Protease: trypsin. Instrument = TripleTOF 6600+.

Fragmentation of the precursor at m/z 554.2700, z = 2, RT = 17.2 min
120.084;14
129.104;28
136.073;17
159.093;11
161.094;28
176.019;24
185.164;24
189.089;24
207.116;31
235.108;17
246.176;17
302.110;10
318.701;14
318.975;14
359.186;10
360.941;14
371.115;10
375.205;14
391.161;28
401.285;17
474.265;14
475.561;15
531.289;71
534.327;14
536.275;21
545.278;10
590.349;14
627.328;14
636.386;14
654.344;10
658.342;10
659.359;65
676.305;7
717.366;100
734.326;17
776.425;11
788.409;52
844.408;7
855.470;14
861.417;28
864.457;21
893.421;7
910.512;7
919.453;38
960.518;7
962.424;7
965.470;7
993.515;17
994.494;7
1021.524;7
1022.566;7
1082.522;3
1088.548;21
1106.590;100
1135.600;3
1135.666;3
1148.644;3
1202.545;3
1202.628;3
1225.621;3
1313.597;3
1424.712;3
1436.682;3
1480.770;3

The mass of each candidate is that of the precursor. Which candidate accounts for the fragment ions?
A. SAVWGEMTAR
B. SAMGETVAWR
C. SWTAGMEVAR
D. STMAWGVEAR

STMAWGVEAR, listed as D. Matched ions (b and y): 0 for A, 1 for B, 1 for C and 9 for D.

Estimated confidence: highly likely
Fragment ions: 159.093 = imm. W, 161.094 = a2, 189.089 = b2, 359.186 = y6(2+), 375.205 = y3, 391.161 = b4, 474.265 = y4, 531.289 = y5, 717.366 = y6, 788.409 = y7, 919.453 = y8